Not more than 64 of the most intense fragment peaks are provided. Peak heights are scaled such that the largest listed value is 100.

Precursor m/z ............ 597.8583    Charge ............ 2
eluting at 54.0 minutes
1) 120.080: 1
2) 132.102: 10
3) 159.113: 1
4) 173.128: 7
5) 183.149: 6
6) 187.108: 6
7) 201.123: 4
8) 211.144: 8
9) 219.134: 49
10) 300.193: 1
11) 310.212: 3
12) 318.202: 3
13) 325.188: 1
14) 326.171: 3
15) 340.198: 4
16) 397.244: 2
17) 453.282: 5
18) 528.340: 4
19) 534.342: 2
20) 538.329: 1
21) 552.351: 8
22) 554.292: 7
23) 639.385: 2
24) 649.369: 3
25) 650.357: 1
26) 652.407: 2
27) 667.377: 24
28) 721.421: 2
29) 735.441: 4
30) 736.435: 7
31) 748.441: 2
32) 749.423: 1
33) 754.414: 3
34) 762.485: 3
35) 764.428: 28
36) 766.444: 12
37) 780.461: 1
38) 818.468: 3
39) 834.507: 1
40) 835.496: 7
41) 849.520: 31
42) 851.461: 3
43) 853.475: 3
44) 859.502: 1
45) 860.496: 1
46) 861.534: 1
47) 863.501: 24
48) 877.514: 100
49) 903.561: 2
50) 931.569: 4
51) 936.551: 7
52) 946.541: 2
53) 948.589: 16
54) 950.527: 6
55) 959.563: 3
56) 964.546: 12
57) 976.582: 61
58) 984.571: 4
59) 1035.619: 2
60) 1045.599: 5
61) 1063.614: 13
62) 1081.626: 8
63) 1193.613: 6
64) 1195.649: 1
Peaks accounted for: [(132.102, "y(1)"), (219.134, "y(2)"), (318.202, "y(3)"), (528.340, "y(5)"), (984.571, "y(9)"), (1081.626, "y(10)"), (211.144, "b(2)"), (325.188, "b(3)"), (453.282, "b(4)"), (552.351, "b(5)"), (667.377, "b(6)"), (764.428, "b(7)"), (877.514, "b(8)"), (976.582, "b(9)"), (1063.614, "b(10)"), (201.123, "y(2)-H2O"), (300.193, "y(3)-H2O"), (534.342, "b(5)-H2O"), (649.369, "b(6)-H2O"), (859.502, "b(8)-H2O"), (959.563, "b(9)-NH3"), (1045.599, "b(10)-H2O"), (183.149, "a(2)"), (639.385, "a(6)"), (736.435, "a(7)"), (849.520, "a(8)"), (948.589, "a(9)"), (1035.619, "a(10)"), (159.113, "int. VS-CO"), (187.108, "int. VS"), (310.212, "int. PLV"), (326.171, "int. DPL"), (340.198, "int. PNK"), (397.244, "int. PLVS"), (554.292, "int. PNKVD")]
Best hit: LPNKVDPLVSL
P(correct): 0.99
Runners-up: none found
Modifications: none
Chemical formula: C55H95N13O16
Monoisotopic mass: 1193.7020 Da
Error: +0.1 ppm
Explained intensity: 78%
Backbone bonds with an ion: 10 of 10
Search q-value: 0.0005
From protein: 26S proteasome regulatory subunit 8 (PSMC5, P62195)
Position in protein: 127-137
Organism: Homo sapiens
Neutral mass: 1193.702 Da

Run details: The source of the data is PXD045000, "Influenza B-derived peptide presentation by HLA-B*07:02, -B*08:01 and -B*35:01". Organism: Homo sapiens. Experimental condition: strain: C1R.B*07:02; material: B-lymphoblastoid cells; genotype: transfected with HLA-B*07:02; treatment: uninfected; extract: HLA class I peptides immunopurified with W6/32 antibody; fraction: pool 5. The peptides under study were measured in the absence of a protease digestion step. The mass spectrometer was Q Exactive.